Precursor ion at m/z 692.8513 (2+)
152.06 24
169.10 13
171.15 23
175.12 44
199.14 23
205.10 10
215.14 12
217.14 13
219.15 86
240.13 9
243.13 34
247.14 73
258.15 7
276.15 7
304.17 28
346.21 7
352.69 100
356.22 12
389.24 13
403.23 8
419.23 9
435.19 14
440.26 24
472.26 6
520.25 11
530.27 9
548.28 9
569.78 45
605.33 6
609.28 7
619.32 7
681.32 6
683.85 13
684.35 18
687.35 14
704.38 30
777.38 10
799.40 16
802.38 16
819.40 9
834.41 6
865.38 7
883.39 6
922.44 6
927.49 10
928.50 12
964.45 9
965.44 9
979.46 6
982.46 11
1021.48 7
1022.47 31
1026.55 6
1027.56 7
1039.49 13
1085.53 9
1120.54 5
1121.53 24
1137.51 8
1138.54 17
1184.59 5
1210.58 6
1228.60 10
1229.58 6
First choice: FVVGYDGSAASRR
Estimated confidence: 99%
Monoisotopic mass: 1383.6895 Da | Error: -1.1 ppm | Cleavages seen: 7 of 12 | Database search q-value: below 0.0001 | Taxon: Ruegeria pomeroyi | Neutral mass: 1383.688 Da | Order not fixed by the main ion series: G7-R12
Peak labels:
352.69  y7++
219.15  a2
247.14  b2
569.78  y11++
175.12  y1
1022.47  y10-NH3
704.38  y7
1121.53  y11-NH3
171.15  int. VV-CO
199.14  int. VV
684.35  precursor-NH3++
802.38  y8-NH3
687.35  y7-NH3
435.19  int. VGYD
1039.49  y10
683.85  precursor-H2O++
520.25  y10++
982.46  y9
965.44  y9-NH3
548.28  b5-H2O
964.45  y9-H2O
819.40  y8
419.23  int. VVGY
403.23  b4
619.32  y12++
1021.48  y10-H2O
346.21  b3
472.26  y4-NH3
1210.58  b12
681.32  b6
1120.54  y11-H2O
Likely also present: LEIVKTEEPPAR [z=2] - b2 243.13, b3 356.22, y4 440.26, y7 799.40, y8 927.49, y9 1026.55

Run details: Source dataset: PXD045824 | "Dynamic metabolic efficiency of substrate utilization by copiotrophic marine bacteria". Organisms in this study: Alteromonas macleodii and Ruegeria pomeroyi DSS-3. Sample details: strain: DSS-3; material: cells; medium: glucose + acetate. Protease: trypsin. Instrument of acquisition: Orbitrap Fusion.